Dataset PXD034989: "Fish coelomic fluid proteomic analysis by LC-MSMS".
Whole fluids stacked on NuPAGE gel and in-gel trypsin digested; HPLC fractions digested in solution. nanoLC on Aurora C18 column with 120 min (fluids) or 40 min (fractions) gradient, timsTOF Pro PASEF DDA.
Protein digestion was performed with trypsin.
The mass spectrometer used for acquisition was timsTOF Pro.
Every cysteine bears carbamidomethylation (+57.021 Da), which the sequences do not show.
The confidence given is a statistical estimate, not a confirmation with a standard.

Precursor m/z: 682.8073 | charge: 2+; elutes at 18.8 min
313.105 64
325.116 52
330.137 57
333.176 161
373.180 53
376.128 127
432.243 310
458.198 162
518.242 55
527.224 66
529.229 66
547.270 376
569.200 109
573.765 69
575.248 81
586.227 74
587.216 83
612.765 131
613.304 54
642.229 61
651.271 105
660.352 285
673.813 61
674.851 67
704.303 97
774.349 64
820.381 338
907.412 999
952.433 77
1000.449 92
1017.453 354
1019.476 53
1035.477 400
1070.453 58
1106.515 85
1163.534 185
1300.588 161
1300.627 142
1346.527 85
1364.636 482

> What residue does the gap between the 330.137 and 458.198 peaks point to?
gap=128.061; residue=glutamine (Q); residue mass=128.059

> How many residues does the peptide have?
It contains 13 residues.

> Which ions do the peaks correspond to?
- 333.176: y3
- 432.243: y4
- 547.270: y5
- 660.352: y6
- 820.381: y7
- 907.412: y8
- 1035.477: y9
- 518.242: y9(2+)
- 1106.515: y10
- 1163.534: y11
- 330.137: b4
- 458.198: b5
- 1017.453: y9-H2O
- 573.765: y11-NH3(2+)
- 527.224: b6-H2O
- 673.813: prec-H2O(2+)
- 376.128: int. QSC

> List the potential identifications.
1. NSGAQSCLDVGEK: 0.99